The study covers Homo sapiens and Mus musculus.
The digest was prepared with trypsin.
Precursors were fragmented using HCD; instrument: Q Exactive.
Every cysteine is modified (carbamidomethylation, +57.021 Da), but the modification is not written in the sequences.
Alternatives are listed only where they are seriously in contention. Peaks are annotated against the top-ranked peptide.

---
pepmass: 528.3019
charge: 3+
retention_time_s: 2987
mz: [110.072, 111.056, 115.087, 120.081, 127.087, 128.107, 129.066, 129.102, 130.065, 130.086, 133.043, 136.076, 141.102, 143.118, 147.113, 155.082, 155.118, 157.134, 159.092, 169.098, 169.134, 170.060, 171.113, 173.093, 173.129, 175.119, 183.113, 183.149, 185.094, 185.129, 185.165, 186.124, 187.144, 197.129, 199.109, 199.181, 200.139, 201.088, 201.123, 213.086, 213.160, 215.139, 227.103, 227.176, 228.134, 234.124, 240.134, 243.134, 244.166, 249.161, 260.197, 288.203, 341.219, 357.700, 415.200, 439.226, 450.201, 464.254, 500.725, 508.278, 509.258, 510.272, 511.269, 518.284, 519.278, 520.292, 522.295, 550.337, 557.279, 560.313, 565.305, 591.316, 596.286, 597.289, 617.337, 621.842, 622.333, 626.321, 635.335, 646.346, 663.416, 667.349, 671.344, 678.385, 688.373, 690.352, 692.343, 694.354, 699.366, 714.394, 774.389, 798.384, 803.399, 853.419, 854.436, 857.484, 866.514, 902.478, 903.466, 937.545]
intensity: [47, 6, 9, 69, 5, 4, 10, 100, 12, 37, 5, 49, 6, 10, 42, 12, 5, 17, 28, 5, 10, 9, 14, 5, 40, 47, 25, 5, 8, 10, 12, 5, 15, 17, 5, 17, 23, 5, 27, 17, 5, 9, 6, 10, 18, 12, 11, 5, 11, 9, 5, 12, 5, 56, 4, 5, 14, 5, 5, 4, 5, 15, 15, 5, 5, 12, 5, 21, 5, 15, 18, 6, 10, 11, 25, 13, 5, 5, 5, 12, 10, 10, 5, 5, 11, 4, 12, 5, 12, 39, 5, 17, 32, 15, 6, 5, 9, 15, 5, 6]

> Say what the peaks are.
129.102 -> y1-H2O; 147.113 -> y1; 130.086 -> y1-NH3; 803.399 -> y7; 200.139 -> a2; 550.337 -> b5-H2O; 228.134 -> b2; 565.305 -> y10^2; 902.478 -> y8; 560.313 -> y5; 621.842 -> y11^2; 688.373 -> y6; 663.416 -> b6-H2O; 341.219 -> b3; 522.295 -> p-H2O^3; 678.385 -> y12^2; 671.344 -> y6-NH3; 508.278 -> y9^2

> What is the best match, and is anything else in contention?
#1 QVIINLVDQAGREK: 99%

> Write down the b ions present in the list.
b2 and b3.

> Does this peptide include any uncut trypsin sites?
1: after R12.

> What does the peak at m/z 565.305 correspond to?
That's y10^2 at m/z 565.305, in other words the last 10 residues (NLVDQAGREK), charge 2+.